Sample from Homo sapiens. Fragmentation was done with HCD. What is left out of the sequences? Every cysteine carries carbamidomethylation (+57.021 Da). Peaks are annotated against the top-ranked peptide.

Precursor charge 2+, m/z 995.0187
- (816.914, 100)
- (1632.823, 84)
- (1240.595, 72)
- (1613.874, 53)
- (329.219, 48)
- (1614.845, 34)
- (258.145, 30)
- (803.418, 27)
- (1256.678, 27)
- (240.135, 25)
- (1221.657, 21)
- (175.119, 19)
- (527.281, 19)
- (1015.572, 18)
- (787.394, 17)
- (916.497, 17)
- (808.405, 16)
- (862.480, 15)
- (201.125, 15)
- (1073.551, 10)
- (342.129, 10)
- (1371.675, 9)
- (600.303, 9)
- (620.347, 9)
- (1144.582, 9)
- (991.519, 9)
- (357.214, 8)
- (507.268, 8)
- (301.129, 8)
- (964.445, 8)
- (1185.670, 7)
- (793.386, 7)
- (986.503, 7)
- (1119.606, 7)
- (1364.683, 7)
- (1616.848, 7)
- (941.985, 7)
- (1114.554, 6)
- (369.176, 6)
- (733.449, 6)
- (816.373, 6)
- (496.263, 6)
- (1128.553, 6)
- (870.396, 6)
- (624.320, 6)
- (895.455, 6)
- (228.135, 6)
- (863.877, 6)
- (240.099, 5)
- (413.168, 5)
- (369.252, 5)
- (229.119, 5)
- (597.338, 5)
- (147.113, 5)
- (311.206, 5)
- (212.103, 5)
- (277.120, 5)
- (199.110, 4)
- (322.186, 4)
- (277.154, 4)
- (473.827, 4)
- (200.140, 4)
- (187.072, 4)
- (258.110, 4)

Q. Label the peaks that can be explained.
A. 175.12 is y1 +R, 322.19 is y2 +F, 507.27 is y4 +NA, 620.35 is y5 +L, 862.48 is y7 +EI, 991.52 is y8 +E, 1119.61 is y9 +K, 1632.82 is y14, 816.91 is y14²⁺, 201.13 is b2 +LS, 258.15 is b3 +G, 357.21 is b4 +V, 808.41 is y14-NH3²⁺, 240.14 is b3-H2O, 329.22 is a4, 986.50 is precursor-NH3²⁺, 342.13 is int(PED), 413.17 is int(PEDA)

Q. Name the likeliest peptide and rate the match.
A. LSGVPEDATKEEILNAFR
Confidence in the match: 0.99
Other possibilities: -

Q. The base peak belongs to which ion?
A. You are looking at y14²⁺ at m/z 816.914, which corresponds to the last 14 residues (PEDATKEEILNAFR), charge 2+.

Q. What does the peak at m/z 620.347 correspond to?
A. m/z 620.347 is assigned as y5, that is, the last 5 residues (LNAFR), charge 1+.

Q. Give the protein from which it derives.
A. RNA-binding protein 6 (RBM6, P78332), residues 460 to 477.

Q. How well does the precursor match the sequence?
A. We calculate m/z 995.0180, so the error is +0.7 ppm.